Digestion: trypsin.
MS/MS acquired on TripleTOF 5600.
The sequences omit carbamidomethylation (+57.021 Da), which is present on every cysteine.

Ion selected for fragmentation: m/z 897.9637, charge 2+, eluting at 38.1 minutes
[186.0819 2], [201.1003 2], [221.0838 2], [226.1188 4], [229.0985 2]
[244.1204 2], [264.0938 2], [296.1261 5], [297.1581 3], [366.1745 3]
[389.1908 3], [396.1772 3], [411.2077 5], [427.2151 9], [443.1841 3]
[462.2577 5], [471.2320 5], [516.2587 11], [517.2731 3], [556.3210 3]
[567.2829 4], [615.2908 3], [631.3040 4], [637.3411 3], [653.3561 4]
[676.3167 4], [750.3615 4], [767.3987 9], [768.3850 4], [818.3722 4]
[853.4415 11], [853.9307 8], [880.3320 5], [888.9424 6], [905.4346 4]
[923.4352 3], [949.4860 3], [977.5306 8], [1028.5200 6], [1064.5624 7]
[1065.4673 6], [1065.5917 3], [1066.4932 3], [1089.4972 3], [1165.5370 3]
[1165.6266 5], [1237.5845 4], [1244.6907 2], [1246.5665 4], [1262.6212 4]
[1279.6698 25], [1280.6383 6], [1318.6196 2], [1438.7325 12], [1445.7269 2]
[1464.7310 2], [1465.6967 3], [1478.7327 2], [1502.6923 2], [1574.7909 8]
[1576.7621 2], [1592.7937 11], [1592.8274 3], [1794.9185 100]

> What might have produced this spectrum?
DIKPQANPLSTNPSEIA
Conf.: high, 99%
Alternative assignments: none in contention

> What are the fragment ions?
- 427.2151: int PSEI
- 516.2587: y5
- 653.3561: b6
- 750.3615: b7-NH3
- 767.3987: b7
- 818.3722: y8
- 853.4415: b16++
- 888.9424: precursor-H2O++
- 977.5306: b9
- 1028.5200: y10
- 1064.5624: b10
- 1165.6266: b11
- 1262.6212: b12-NH3
- 1279.6698: b12
- 1438.7325: y14
- 1445.7269: b14-H2O
- 1574.7909: b15-H2O
- 1592.7937: b15
- 1794.9185: precursor